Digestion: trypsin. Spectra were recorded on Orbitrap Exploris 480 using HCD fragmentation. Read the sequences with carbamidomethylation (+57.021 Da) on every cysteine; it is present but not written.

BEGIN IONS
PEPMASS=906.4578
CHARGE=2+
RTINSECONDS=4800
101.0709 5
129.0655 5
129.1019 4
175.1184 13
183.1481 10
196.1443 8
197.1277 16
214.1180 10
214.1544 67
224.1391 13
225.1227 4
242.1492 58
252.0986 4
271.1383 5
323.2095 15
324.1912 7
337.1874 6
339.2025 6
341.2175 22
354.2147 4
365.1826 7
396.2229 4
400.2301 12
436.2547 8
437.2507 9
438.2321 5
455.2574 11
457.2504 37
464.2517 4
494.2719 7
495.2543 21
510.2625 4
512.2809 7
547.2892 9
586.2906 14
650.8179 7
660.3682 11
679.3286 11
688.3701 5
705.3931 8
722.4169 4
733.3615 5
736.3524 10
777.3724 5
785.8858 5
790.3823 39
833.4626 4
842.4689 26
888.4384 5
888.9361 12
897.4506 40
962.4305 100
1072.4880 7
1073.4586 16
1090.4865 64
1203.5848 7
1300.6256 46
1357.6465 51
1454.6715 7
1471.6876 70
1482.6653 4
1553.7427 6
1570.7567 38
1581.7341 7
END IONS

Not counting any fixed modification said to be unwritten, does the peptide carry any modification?
No.

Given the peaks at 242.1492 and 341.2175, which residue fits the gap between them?
The step is 99.0683; valine (V) has residue mass 99.0684 and matches it.

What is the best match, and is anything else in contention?
1) QIVNGPIQGDGFEGPGAR, probability 99%

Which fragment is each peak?
- 962.4305: y10
- 1471.6876: y15
- 214.1544: a2
- 1090.4865: y11
- 242.1492: b2
- 1357.6465: y14
- 1300.6256: y13
- 897.4506: parent-18^2
- 790.3823: y8
- 1570.7567: y16
- 457.2504: y5
- 341.2175: b3
- 495.2543: b5-17
- 1073.4586: y11-17
- 323.2095: b3-18
- 586.2906: y6
- 175.1184: y1
- 224.1391: b2-18
- 400.2301: y4
- 679.3286: y14^2
- 455.2574: b4
- 214.1180: int. VN
- 736.3524: y15^2
- 437.2507: b4-18
- 705.3931: b7-17
- 324.1912: b3-17
- 1454.6715: y15-17
- 1072.4880: y11-18
- 512.2809: b5
- 650.8179: y13^2
- 494.2719: b5-18
- 1553.7427: y16-17
- 339.2025: int. PIQ
- 101.0709: a1
- 438.2321: b4-17
- 777.3724: y16-17^2
- 271.1383: int. VNG
- 785.8858: y16^2
- 129.0655: int. GA
- 733.3615: y7
- 722.4169: b7
- 225.1227: b2-17
- 396.2229: int. GPIQ